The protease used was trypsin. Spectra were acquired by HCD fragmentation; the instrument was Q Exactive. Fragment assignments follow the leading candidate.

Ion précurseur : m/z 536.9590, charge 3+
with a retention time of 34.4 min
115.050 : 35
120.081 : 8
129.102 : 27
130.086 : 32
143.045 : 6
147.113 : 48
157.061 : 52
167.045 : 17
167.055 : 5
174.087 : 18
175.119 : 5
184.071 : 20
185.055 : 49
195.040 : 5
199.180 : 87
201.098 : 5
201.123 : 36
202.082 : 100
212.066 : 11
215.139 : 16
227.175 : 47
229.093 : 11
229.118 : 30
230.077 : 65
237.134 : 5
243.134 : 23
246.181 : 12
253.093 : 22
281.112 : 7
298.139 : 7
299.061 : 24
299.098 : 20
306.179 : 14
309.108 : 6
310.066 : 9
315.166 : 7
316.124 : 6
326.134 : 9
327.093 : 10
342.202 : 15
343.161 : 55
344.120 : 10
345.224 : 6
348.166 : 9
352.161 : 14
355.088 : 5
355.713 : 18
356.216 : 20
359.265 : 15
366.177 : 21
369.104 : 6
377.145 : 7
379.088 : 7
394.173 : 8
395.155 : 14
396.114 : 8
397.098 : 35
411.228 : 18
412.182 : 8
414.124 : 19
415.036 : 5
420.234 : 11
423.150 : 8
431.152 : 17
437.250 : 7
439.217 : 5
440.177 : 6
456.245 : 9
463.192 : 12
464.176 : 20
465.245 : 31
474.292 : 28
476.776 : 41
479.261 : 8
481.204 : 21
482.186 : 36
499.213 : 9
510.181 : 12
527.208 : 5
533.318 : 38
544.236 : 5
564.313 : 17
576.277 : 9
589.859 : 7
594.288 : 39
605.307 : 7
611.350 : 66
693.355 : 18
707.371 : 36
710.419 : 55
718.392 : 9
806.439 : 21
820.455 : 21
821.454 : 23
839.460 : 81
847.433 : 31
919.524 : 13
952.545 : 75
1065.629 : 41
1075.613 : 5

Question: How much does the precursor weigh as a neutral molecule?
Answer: 1607.855 Da, from (m/z − 1.00728) × 3.

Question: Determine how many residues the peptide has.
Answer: The peptide has 14 residues.

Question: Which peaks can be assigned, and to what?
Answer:
| m/z | ion |
|---|---|
| 147.113 | y1 |
| 246.181 | y2 |
| 359.265 | y3 |
| 474.292 | y4 |
| 611.350 | y5 |
| 306.179 | y5 2+ |
| 710.419 | y6 |
| 355.713 | y6 2+ |
| 839.460 | y7 |
| 420.234 | y7 2+ |
| 952.545 | y8 |
| 476.776 | y8 2+ |
| 1065.629 | y9 |
| 533.318 | y9 2+ |
| 589.859 | y10 2+ |
| 202.082 | b2 |
| 316.124 | b3 |
| 431.152 | b4 |
| 544.236 | b5 |
| 129.102 | y1-H2O |
| 130.086 | y1-NH3 |
| 821.454 | y7-H2O |
| 411.228 | y7-H2O 2+ |
| 184.071 | b2-H2O |
| 185.055 | b2-NH3 |
| 299.098 | b3-NH3 |
| 414.124 | b4-NH3 |
| 527.208 | b5-NH3 |
| 174.087 | a2 |
| 199.180 | int(IL-CO) |
| 201.098 | int(NN-CO) |
| 201.123 | int(DI-CO) |
| 215.139 | int(LE-CO) |
| 227.175 | int(IL) |
| 229.093 | int(NN) |
| 229.118 | int(DI) |
| 230.077 | int(ND) |
| 237.134 | int(VH) |
| 243.134 | int(LE) |
| 253.093 | int(HD) |
| 342.202 | int(DIL) |
| 343.161 | int(NDI) |
| 344.120 | int(NND) |
| 348.166 | int(EVH-H2O) |
| 352.161 | int(VHD) |
| 356.216 | int(LLE) |
| 366.177 | int(EVH) |
| 456.245 | int(NDIL) |
| 465.245 | int(VHDL) |
| 479.261 | int(LEVH) |
| 481.204 | int(EVHD) |

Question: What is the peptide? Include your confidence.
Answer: SNNDILLEVHDLVK
Conf.: 0.99
Lower-ranked matches: nothing close

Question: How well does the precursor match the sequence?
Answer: Using the theoretical m/z of 536.9579, one obtains an error of +2.0 ppm.

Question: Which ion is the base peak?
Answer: The peak at m/z 202.082 belongs to b2, i.e. the first 2 residues (SN), charge 1+.